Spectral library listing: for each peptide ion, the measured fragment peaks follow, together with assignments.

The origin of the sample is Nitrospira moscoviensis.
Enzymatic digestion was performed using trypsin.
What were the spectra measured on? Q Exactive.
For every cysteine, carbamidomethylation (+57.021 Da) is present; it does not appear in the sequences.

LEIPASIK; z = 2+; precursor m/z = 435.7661
69.071	3
70.066	20 (imm(P))
72.081	9
74.060	2
84.045	3 (imm(E-18))
84.081	8 (imm(K-17))
86.097	100 (imm(L/I))
92.906	3
98.984	6
102.055	6 (imm(E))
104.053	5
110.071	11
112.087	3
115.087	3
120.081	26
123.117	2
129.102	8 (y1-18)
130.087	3 (y1-17)
136.075	5
147.112	7 (y1)
156.903	2
159.092	3
170.059	7
175.118	14
181.096	3
199.180	4
201.124	3 (y4-17^2)
202.107	5
203.121	10
209.040	4
215.138	20 (a2)
233.164	4
243.133	19 (b2)
256.129	6 (internal-PAS)
293.979	2
326.179	4
334.724	4
341.219	3
345.222	6
347.226	5 (y3)
351.202	8
369.210	4 (internal-IPAS)
405.680	7
416.257	9
470.326	4
497.307	3 (y5-18)
500.439	3
515.316	17 (y5)
529.343	3
585.372	3
628.399	6 (y6)
640.405	4
642.424	3
722.045	3
836.169	4
Match confidence: secure

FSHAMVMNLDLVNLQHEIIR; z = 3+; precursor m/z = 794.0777
169.096	11
175.118	47 (y1)
185.164	12 (internal-LV-28)
186.125	12
200.138	11 (internal-NL-28)
204.133	11
209.102	35 (internal-HA)
211.144	12
213.158	16 (internal-LV)
226.116	13
228.133	20 (internal-NL)
229.117	22 (internal-LD)
231.116	10 (internal-MV)
239.113	22
241.131	16
246.090	19 (internal-MN)
258.159	47
286.155	46
288.201	15 (y2)
297.155	11
315.163	11
326.168	15
340.506	10
343.160	14 (internal-NLD)
354.155	31 (b3-18)
372.165	43 (b3)
385.222	34
401.283	12 (y3)
415.211	10
443.203	30 (b4)
470.388	10
526.256	11
530.330	28 (y4)
559.295	12
573.325	31
574.246	24 (b5)
581.490	12
617.871	10 (y10^2)
667.386	34 (y5)
673.310	37 (b6)
777.425	13 (y6-18)
778.392	33
779.410	13
804.352	17 (b7)
836.257	16
874.470	22
875.459	70
908.528	30 (y7)
918.387	14 (b8)
923.922	16
1022.568	100 (y8)
1028.514	15
1088.577	15
1121.637	43 (y9)
1134.513	13
1146.499	25 (b10)
1201.672	14
1234.718	14 (y10)
1259.589	14 (b11)
1260.618	16
1349.747	27 (y11)
1881.655	12
2220.718	11
2449.431	13
Match confidence: secure